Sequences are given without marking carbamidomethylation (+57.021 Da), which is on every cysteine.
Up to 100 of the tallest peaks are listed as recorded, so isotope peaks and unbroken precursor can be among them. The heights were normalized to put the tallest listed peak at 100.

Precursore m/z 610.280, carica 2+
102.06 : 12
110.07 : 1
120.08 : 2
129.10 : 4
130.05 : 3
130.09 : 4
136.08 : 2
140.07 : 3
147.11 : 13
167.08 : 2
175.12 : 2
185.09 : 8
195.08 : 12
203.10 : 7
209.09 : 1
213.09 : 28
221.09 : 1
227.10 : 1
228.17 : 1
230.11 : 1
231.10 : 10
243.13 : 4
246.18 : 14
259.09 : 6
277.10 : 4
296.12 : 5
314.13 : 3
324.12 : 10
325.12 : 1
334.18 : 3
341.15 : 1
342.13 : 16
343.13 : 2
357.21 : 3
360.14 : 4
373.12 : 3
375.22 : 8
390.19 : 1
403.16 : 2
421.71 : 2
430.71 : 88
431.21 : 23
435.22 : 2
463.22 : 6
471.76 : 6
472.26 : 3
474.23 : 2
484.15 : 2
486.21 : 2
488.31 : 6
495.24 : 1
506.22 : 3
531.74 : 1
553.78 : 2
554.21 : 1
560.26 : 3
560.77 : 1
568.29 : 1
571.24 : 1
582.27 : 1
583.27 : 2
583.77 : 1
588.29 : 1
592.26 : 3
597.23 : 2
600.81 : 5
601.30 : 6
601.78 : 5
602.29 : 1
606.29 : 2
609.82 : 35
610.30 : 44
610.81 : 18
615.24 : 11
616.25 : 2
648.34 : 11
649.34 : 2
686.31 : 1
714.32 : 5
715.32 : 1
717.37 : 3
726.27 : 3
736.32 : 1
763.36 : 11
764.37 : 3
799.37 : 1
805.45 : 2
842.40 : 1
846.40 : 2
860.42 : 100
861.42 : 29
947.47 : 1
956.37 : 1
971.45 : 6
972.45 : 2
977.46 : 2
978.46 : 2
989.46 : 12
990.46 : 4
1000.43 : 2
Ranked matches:
  ETEPDCLEVK | 99%
Mods: only the fixed ones | Chemical formula: C50H82N12O21S | Explained intensity: 64% | Backbone bonds with an ion: 8 of 9 | Precursor neutral mass: 1218.545 Da | Stretches of unproven order: E1-T2
Matched peaks:
| m/z | ion |
|---|---|
| 102.06 | a1 |
| 129.10 | y1-H2O |
| 130.09 | y1-NH3 |
| 147.11 | y1 |
| 203.10 | a2 |
| 209.09 | int. EP-H2O |
| 213.09 | b2-H2O |
| 227.10 | int. EP |
| 228.17 | y2-H2O |
| 231.10 | b2 |
| 243.13 | int. LE |
| 246.18 | y2 |
| 342.13 | b3-H2O |
| 343.13 | b3-H2O+i |
| 357.21 | y3-H2O |
| 360.14 | b3 |
| 373.12 | int. PDC |
| 375.22 | y3 |
| 403.16 | int. CLE |
| 421.71 | y7-H2O(2+) |
| 430.71 | y7(2+) |
| 431.21 | y7(2+)+i |
| 488.31 | y4 |
| 495.24 | y8(2+) |
| 554.21 | b5-H2O |
| 615.24 | int. PDCLE |
| 616.25 | int. PDCLE+i |
| 648.34 | y5 |
| 649.34 | y5+i |
| 763.36 | y6 |
| 764.37 | y6+i |
| 842.40 | y7-H2O |
| 860.42 | y7 |
| 861.42 | y7+i |
| 956.37 | b8-H2O |
| 971.45 | y8-H2O |
| 972.45 | y8-H2O+i |
| 989.46 | y8 |
| 990.46 | y8+i |

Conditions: Sample details: run type: standard. Which fragmentation method? HCD. No biological sample was used; the peptides were synthesised.